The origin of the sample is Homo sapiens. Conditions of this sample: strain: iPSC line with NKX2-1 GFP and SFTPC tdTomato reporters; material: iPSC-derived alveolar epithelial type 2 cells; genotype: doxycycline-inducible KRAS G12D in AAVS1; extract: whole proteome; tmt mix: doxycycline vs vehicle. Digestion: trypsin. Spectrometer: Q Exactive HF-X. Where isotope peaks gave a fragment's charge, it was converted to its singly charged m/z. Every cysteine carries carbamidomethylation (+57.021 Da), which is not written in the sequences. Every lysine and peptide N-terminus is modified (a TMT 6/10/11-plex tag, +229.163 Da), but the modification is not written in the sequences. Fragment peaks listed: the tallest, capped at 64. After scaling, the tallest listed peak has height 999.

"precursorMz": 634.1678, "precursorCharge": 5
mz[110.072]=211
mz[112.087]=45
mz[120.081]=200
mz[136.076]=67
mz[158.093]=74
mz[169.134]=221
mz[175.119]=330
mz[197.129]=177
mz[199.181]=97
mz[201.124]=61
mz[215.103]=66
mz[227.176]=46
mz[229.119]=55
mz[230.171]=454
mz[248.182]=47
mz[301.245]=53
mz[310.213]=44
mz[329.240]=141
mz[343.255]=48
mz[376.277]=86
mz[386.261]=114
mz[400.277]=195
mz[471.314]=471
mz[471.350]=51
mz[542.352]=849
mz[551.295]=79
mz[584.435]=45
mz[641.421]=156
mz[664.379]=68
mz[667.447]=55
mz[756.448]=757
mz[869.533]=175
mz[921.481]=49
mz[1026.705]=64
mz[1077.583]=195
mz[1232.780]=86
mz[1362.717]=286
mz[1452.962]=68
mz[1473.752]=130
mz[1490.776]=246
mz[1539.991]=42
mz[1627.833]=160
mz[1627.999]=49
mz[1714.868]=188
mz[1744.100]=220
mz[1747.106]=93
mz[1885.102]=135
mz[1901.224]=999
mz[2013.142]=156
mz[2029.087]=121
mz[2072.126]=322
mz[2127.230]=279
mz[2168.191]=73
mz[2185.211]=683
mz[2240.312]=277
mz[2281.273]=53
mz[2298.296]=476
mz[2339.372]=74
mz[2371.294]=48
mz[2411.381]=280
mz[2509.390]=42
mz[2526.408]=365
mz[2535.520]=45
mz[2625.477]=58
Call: VAAAVDLIIKSHQGLDRQELSFAAR (prob. 0.99)
Formula: C135[13C]8H238N38[15N]2O40 | Calculated monoisotopic mass: 3165.8028 Da | Precursor mass error: -0.1 ppm | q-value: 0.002 | From protein: Fatty acid synthase (FASN, P49327) | Neutral mass: 3165.803 Da
Fragment ions: immonium H 110.072; immonium R-NH3 112.087; immonium F 120.081; y1-NH3 158.093; y1 175.119; internal LI-CO 199.181; internal LS 201.124; internal VD 215.103; internal LI 227.176; internal DL 229.119; cleaved tag 230.171; a1 301.245; b1 329.240; b2 400.277; b3 471.314; internal IK 471.350; b4 542.352; y5 551.295; internal IIK 584.435; b5 641.421; y6 664.379; b6 756.448; b7 869.533; y8 921.481; y9 1077.583; y12 1362.717; b10 1452.962; y13-NH3 1473.752; y13 1490.776; b11 1539.991; y14 1627.833; y15 1714.868; y16 2072.126; y17-NH3 2168.191; y17 2185.211; y18-NH3 2281.273; y18 2298.296; y19 2411.381; y20-NH3 2509.390; y20 2526.408; y21 2625.477